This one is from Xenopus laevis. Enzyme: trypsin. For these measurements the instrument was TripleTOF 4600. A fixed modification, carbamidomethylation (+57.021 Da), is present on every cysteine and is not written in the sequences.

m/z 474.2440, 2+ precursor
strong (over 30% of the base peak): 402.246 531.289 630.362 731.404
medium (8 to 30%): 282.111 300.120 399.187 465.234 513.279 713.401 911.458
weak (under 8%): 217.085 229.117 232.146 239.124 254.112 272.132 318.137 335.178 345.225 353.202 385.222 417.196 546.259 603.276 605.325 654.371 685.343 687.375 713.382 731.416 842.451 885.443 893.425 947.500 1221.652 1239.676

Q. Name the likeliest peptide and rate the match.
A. {"DTTVEGLGR": 0.99}

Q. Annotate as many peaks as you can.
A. 531.289 (y5), 630.362 (y6), 731.404 (y7), 402.246 (y4), 300.120 (b3-18), 399.187 (b4-18), 513.279 (y5-18), 713.401 (y7-18), 465.234 (parent-18^2), 345.225 (y3), 217.085 (b2), 385.222 (y4-17), 229.117 (VE internal), 417.196 (b4)

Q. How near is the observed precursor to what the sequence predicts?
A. theoretical_mz=474.2433; error=+1.6 ppm.

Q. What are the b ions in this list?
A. b2 and b4.

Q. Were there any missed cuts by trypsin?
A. No.